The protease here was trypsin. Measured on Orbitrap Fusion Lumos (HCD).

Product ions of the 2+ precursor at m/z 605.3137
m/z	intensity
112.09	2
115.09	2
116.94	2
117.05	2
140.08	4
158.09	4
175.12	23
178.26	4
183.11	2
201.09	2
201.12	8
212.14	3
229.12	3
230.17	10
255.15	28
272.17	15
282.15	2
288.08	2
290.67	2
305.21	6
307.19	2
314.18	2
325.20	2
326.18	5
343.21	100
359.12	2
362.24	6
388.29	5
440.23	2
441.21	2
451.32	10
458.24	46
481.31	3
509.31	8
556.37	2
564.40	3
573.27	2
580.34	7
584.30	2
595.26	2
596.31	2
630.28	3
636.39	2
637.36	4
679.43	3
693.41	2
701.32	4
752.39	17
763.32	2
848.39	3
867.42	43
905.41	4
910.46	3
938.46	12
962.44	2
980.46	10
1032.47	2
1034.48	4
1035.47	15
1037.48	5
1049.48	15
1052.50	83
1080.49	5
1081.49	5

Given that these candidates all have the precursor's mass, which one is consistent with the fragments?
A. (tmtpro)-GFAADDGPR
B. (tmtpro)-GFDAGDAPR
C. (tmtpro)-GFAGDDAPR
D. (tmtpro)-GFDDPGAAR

C
b and y ions that find a matching peak: 9 for A, 11 for B, 15 for C and 5 for D.

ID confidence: 0.99
Assignments: 175.12 (y1), 272.17 (y2), 343.21 (y3), 458.24 (y4), 573.27 (y5), 630.28 (y6), 701.32 (y7), 848.39 (y8), 362.24 (b1), 509.31 (b2), 580.34 (b3), 637.36 (b4), 752.39 (b5), 867.42 (b6), 938.46 (b7), 158.09 (y1-NH3), 255.15 (y2-NH3), 325.20 (y3-H2O), 326.18 (y3-NH3), 440.23 (y4-H2O), 441.21 (y4-NH3), 481.31 (a2), 910.46 (a7), 596.31 (parent-H2O++), 288.08 (int GDD), 359.12 (int AGDD), 112.09 (imm(R-NH3)), 305.21 (intact tag)